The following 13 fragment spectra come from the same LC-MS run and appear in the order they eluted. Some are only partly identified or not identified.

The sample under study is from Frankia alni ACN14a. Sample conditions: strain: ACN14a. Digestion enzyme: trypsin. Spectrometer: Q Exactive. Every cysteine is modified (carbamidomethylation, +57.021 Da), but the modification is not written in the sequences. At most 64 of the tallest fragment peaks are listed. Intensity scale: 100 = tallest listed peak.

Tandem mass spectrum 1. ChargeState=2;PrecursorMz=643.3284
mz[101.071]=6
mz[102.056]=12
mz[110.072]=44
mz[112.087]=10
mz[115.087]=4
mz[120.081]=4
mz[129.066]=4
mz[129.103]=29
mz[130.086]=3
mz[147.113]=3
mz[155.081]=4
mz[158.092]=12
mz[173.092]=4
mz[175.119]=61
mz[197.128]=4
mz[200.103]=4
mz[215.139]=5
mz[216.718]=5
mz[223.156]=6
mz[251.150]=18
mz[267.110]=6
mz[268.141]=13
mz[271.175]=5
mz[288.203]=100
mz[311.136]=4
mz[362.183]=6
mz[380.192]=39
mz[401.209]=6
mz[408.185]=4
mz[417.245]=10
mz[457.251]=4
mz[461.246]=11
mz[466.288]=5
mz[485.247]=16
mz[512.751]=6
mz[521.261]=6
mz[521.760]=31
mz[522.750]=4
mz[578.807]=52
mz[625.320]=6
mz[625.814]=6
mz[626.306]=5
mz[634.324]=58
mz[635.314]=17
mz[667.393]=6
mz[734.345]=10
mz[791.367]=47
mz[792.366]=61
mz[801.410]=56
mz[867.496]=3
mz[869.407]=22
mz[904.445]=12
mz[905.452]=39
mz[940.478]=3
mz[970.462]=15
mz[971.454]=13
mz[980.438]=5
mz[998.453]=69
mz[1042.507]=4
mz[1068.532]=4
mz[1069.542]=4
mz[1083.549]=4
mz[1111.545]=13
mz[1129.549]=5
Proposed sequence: EAGARPSAEELR (confidence 90%)
Backbone bonds with an ion: 5 of 11
Taxon: Frankia alni
Measured neutral mass: 1284.642 Da
Identified fragments:
internal AG-CO: 101.07
a(1): 102.06
imm R-NH3: 112.09
internal AG: 129.07
y(1)-NH3: 158.09
a(2): 173.09
y(1): 175.12
internal AGA: 200.10
y(2)-NH3: 271.18
y(2): 288.20
b(4)-H2O: 311.14
y(7) 2+: 401.21
y(3): 417.25
a(5): 457.25
b(5): 485.25
y(11) 2+: 578.81
prec-H2O 2+: 634.32
y(7): 801.41
b(9): 869.41
y(8)-NH3: 940.48
a(10): 970.46
b(10)-H2O: 980.44
b(10): 998.45
a(11): 1083.55
b(11): 1111.55

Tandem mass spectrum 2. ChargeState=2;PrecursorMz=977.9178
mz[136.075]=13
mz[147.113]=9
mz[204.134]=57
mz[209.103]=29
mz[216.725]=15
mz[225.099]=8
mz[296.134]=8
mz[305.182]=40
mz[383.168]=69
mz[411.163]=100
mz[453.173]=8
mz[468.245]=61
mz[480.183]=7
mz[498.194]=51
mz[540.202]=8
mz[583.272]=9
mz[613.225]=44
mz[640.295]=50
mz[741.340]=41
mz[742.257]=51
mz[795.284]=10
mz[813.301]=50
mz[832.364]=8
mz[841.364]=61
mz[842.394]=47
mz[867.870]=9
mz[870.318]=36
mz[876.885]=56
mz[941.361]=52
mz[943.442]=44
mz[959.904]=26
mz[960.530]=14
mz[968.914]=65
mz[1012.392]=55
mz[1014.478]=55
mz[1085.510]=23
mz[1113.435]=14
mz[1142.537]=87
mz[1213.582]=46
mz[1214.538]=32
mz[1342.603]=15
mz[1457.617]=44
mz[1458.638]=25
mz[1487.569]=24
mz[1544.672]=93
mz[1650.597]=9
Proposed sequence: SDAHSDEAGAATTTGDYTGK (confidence 99%)
Backbone bonds with an ion: 18 of 19
Taxon: Frankia alni
Measured neutral mass: 1953.821 Da
Identified fragments:
imm Y: 136.08
y(1): 147.11
y(2): 204.13
internal AH: 209.10
internal HS: 225.10
internal AHS: 296.13
y(3): 305.18
a(4): 383.17
b(4): 411.16
y(4): 468.25
b(5)-H2O: 480.18
b(5): 498.19
y(5): 583.27
b(6): 613.23
y(6): 640.30
y(7): 741.34
b(7): 742.26
b(8)-H2O: 795.28
b(8): 813.30
y(17)-H2O 2+: 832.36
y(17) 2+: 841.36
y(8): 842.39
y(18)-H2O 2+: 867.87
b(9): 870.32
y(18) 2+: 876.89
b(10): 941.36
y(9): 943.44
prec-H2O 2+: 968.91
b(11): 1012.39
y(10): 1014.48
y(11): 1085.51
b(12): 1113.44
y(12): 1142.54
y(13): 1213.58
y(14): 1342.60
y(15): 1457.62
b(16): 1487.57
y(16): 1544.67

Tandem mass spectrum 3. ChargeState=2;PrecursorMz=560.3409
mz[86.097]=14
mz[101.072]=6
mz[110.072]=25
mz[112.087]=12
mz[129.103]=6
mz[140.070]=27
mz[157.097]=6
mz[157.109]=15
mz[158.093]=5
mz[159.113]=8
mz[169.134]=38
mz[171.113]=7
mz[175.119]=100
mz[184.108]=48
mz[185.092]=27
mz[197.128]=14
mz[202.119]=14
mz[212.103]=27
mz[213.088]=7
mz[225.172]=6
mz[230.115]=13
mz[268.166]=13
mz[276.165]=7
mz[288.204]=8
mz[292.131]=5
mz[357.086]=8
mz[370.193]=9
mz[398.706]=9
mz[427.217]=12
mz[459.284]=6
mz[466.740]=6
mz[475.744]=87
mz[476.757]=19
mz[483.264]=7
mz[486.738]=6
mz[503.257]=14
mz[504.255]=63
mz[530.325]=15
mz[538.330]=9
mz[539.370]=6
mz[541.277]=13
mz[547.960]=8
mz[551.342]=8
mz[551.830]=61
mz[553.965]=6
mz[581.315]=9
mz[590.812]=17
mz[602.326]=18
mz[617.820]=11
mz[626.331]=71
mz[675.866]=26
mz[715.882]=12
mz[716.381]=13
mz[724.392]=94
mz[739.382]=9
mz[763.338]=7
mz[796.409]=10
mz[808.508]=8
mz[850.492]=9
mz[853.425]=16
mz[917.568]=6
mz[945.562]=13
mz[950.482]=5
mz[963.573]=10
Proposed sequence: RILGVPATHR (confidence 99%)
Backbone bonds with an ion: 5 of 9
Taxon: Frankia alni
Measured neutral mass: 1118.667 Da
Identified fragments:
imm L/I: 86.10
imm H: 110.07
imm R-NH3: 112.09
y(1)-H2O: 157.11
y(1)-NH3: 158.09
y(1): 175.12
b(5): 539.37
prec-H2O 2+: 551.34
prec-NH3 2+: 551.83
y(5): 581.32
b(8): 808.51
y(8): 850.49
a(9): 917.57
b(9): 945.56
y(9): 963.57
Further peaks fit a co-eluting peptide: LGPGGHVNVDR [z=2] - b(2) 171.11, b(3) 268.17, y(4) 503.26, y(5) 602.33, y(6) 739.38, y(7) 796.41, y(8) 853.43, y(9) 950.48

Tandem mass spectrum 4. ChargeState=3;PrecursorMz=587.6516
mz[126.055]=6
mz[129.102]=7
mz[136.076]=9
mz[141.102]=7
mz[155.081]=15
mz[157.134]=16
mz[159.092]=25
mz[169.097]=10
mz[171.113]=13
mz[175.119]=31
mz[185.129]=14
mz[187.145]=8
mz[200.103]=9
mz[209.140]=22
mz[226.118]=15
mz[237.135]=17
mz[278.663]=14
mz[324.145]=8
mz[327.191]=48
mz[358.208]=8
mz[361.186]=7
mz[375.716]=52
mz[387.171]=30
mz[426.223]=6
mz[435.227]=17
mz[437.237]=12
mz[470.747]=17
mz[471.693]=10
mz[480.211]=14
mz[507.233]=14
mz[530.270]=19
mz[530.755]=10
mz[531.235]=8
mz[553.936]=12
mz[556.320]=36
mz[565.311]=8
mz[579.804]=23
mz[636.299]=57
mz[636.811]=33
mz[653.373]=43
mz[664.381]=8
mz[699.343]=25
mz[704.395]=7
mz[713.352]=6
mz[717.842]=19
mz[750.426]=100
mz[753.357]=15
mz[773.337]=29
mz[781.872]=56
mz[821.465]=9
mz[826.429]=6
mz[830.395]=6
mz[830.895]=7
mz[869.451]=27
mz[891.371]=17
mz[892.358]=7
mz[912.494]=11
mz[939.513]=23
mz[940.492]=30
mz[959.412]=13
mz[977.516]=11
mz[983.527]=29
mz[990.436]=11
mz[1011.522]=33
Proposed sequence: TTRPAGDLGAAPPPAAAAR (confidence 90%)
Backbone bonds with an ion: 7 of 18
Taxon: Frankia alni
Measured neutral mass: 1759.933 Da
Identified fragments:
y(1): 175.12
internal GAA: 200.10
internal PAG: 226.12
y(6) 2+: 278.66
y(7) 2+: 327.19
y(8) 2+: 375.72
b(9)-H2O 2+: 426.22
b(9) 2+: 435.23
b(10) 2+: 470.75
y(6): 556.32
y(7): 653.37
b(7): 699.34
y(8): 750.43
y(9): 821.47
b(9): 869.45
a(10): 912.49
b(10): 940.49
a(11): 983.53
b(11): 1011.52

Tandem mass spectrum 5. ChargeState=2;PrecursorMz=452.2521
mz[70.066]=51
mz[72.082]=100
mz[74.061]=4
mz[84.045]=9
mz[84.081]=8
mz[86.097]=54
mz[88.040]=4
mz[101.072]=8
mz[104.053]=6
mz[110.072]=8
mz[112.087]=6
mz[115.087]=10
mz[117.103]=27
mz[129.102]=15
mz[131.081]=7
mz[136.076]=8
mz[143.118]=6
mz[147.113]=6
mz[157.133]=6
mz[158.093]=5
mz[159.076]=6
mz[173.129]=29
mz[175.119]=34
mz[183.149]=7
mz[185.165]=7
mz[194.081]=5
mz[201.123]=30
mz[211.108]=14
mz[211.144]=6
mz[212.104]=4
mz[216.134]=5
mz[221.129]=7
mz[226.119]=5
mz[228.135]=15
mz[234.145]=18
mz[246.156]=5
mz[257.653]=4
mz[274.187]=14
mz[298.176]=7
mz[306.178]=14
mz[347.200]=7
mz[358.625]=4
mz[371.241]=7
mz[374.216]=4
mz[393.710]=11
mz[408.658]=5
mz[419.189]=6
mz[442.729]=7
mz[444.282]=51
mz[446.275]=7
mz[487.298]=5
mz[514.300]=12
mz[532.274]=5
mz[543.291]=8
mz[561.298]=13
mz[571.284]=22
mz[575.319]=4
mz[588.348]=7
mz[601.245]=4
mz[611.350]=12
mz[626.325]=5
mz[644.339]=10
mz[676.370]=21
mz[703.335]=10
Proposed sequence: VQTMPLSK (confidence 85%)
Backbone bonds with an ion: 5 of 7
Taxon: Frankia alni
Measured neutral mass: 902.490 Da
Identified fragments:
imm P: 70.07
imm V: 72.08
imm T: 74.06
imm Q-NH3: 84.05
imm K-NH3: 84.08
imm L/I: 86.10
imm Q: 101.07
imm M: 104.05
y(1)-H2O: 129.10
y(1): 147.11
internal LS-CO: 173.13
internal PL-CO: 183.15
internal LS: 201.12
b(2)-NH3: 211.11
internal PL: 211.14
y(2)-H2O: 216.13
b(2): 228.14
y(2): 234.15
internal PLS: 298.18
y(7)-H2O 2+: 393.71
y(4): 444.28
y(5): 575.32
y(6): 676.37

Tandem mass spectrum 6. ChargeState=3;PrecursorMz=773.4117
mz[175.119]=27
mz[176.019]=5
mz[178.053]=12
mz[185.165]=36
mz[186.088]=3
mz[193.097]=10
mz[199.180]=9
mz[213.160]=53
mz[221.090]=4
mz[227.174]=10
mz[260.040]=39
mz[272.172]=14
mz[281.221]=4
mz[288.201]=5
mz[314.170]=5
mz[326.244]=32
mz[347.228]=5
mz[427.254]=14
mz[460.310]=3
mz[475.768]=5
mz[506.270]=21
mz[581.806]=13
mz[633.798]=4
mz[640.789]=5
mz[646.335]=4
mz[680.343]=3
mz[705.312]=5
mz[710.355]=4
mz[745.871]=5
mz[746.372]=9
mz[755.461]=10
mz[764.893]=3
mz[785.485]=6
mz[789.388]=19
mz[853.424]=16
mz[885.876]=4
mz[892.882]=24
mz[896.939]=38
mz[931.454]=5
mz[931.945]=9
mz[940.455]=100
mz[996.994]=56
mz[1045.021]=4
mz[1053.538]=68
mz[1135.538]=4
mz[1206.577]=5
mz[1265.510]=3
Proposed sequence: IVLLSSQSAQEPDRSNPIAHR (confidence 99%)
Backbone bonds with an ion: 12 of 20
Taxon: Frankia alni
Measured neutral mass: 2317.213 Da
Identified fragments:
y(1): 175.12
a(2): 185.17
internal LL-CO: 199.18
b(2): 213.16
internal LL: 227.17
b(3): 326.24
y(8) 2+: 475.77
y(10) 2+: 581.81
y(11) 2+: 646.34
y(12) 2+: 710.36
y(13) 2+: 745.87
y(13) 2+ isotope: 746.37
y(14) 2+: 789.39
y(15) 2+: 853.42
y(16) 2+: 896.94
y(17)-H2O 2+: 931.45
y(17)-NH3 2+: 931.95
y(17) 2+: 940.46
y(18) 2+: 996.99
y(19)-NH3 2+: 1045.02
y(19) 2+: 1053.54

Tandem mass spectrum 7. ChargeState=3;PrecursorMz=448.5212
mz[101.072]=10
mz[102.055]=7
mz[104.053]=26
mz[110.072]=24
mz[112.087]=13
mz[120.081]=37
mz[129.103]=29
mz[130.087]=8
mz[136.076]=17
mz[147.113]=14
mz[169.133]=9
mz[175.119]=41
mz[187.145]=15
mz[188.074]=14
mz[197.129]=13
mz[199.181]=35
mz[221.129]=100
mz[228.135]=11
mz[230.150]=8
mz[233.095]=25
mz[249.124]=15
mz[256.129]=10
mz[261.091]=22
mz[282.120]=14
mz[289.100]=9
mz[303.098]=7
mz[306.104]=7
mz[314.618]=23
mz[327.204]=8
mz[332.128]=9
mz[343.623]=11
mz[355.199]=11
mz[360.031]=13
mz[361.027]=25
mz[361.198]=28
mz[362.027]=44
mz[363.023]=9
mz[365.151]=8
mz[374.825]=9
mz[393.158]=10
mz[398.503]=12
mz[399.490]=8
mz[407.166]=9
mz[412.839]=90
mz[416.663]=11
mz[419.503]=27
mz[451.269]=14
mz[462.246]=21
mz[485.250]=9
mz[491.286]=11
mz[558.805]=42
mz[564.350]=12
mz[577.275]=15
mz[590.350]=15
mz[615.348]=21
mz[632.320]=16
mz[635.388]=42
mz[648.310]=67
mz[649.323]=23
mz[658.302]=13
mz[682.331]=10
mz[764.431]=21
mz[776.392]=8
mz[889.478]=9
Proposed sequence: unknown
Measured neutral mass: 1342.542 Da

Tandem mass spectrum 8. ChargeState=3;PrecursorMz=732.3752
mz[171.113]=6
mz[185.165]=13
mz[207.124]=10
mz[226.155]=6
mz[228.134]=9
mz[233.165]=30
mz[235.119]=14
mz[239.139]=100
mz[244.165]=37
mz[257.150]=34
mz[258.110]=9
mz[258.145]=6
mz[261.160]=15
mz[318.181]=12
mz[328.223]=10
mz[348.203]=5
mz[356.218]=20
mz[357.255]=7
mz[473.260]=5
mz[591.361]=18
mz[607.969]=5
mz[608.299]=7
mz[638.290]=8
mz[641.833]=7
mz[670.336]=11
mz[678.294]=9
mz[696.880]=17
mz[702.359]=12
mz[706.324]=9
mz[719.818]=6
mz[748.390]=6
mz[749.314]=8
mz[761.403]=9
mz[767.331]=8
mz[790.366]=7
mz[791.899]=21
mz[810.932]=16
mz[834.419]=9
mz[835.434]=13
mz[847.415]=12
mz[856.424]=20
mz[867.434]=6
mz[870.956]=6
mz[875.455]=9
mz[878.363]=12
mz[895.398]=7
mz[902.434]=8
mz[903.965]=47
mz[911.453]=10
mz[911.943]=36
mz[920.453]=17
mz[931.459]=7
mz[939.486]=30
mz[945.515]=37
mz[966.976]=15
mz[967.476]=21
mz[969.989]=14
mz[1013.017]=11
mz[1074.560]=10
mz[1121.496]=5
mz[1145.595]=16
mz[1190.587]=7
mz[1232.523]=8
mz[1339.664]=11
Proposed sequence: no reliable match
Measured neutral mass: 2194.104 Da

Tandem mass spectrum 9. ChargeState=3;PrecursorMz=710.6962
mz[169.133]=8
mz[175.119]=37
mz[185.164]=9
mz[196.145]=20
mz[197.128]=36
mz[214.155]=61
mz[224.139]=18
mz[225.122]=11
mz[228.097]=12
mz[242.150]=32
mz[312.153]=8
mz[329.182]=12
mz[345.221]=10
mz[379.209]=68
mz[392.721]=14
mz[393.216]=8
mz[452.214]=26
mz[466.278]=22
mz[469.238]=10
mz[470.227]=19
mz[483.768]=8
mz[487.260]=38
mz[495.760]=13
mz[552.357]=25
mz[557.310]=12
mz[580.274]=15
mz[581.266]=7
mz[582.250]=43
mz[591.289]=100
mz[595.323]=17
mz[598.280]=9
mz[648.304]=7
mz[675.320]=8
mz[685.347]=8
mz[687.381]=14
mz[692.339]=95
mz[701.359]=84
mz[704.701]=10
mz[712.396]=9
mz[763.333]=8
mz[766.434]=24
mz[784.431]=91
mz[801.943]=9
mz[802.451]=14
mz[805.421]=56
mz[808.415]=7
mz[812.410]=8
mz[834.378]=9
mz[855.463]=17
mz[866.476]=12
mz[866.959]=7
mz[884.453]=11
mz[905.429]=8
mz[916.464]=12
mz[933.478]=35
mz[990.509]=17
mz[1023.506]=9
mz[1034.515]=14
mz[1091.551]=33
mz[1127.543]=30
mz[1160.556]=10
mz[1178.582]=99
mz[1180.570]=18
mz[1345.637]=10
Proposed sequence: not identified
Measured neutral mass: 2129.067 Da
A peptide near this m/z would explain some peaks: QLSGTQLTPDGFR [z=2] - y(1) 175.12, b(2) 242.15, b(3) 329.18, y(3) 379.21, y(5) 591.29, y(6) 692.34, y(7) 805.42, y(8) 933.48, y(10) 1091.55, y(11) 1178.58

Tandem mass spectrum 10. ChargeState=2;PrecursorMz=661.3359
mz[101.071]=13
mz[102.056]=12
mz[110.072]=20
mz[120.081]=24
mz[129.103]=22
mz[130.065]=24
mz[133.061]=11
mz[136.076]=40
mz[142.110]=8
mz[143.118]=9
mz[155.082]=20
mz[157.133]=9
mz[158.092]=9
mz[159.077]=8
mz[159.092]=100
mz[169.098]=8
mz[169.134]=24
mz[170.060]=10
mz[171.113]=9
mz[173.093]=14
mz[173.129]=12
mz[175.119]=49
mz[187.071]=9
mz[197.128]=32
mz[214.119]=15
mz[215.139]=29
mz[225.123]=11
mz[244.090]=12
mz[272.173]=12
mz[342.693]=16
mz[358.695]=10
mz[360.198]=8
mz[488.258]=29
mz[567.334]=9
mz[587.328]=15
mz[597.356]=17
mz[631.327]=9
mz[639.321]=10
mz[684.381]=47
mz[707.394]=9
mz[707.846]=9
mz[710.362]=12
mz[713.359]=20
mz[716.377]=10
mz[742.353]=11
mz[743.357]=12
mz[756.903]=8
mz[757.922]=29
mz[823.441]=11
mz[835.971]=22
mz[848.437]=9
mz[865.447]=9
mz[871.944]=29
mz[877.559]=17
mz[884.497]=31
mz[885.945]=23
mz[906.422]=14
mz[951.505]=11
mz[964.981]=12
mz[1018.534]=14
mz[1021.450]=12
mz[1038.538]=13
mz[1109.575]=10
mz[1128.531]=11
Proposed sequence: no reliable match
Measured neutral mass: 1320.657 Da

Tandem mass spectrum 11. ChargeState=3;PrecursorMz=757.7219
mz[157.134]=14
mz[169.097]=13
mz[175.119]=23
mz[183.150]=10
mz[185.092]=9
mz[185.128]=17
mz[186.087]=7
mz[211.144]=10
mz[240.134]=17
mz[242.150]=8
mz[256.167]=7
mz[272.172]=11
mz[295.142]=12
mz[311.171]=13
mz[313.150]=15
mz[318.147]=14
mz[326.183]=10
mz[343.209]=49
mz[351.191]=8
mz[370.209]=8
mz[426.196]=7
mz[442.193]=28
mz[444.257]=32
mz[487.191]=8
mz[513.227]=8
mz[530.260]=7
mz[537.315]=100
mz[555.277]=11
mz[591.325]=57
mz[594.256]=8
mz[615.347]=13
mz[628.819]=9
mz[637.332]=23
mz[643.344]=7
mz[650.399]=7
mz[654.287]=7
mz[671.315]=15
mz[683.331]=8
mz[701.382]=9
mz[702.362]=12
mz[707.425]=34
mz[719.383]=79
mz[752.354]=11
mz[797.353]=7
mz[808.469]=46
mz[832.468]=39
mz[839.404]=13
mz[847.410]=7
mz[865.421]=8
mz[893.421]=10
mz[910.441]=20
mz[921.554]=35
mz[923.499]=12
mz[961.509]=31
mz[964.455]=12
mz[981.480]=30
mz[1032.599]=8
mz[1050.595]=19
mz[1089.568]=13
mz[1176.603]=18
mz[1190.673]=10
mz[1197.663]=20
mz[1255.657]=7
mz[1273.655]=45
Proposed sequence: not identified
Measured neutral mass: 2270.144 Da
A peptide near this m/z would explain some peaks: LGM(ox)FELTGLPPAPR [z=2] - y(1) 175.12, y(2) 272.17, b(3) 318.15, y(3) 343.21, y(5) 537.32, b(5) 594.26, y(6) 650.40, y(7) 707.43, y(8) 808.47, y(9) 921.55, y(10) 1050.60, y(11) 1197.66

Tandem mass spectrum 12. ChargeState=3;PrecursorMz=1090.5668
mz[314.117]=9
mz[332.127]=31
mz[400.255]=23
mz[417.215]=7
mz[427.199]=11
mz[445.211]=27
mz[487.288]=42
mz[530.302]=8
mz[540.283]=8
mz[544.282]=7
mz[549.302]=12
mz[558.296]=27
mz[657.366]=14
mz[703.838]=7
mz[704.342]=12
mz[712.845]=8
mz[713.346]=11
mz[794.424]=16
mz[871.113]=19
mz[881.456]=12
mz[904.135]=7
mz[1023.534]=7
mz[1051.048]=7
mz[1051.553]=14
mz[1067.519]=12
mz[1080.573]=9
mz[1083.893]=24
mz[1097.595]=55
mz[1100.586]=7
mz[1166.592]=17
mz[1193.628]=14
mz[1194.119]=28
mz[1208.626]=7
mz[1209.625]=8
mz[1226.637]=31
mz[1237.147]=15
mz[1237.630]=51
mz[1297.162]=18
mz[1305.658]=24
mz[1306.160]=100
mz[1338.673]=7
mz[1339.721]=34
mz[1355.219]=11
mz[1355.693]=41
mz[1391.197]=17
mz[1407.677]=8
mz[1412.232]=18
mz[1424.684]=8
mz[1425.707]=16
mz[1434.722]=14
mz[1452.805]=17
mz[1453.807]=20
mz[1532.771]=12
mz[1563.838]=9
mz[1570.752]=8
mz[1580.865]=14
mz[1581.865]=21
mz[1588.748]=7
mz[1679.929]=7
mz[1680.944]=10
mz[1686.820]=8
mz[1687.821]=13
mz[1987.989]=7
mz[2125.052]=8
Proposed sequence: no peptide assigned
Measured neutral mass: 3268.679 Da

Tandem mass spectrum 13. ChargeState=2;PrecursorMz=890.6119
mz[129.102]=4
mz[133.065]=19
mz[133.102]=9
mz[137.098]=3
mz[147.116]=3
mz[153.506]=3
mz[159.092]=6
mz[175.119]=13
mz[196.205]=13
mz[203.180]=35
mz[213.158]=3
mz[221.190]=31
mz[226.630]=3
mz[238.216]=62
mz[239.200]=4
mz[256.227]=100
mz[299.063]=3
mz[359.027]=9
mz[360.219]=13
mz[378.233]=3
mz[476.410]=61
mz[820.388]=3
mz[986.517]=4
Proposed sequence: no peptide assigned
Measured neutral mass: 1779.209 Da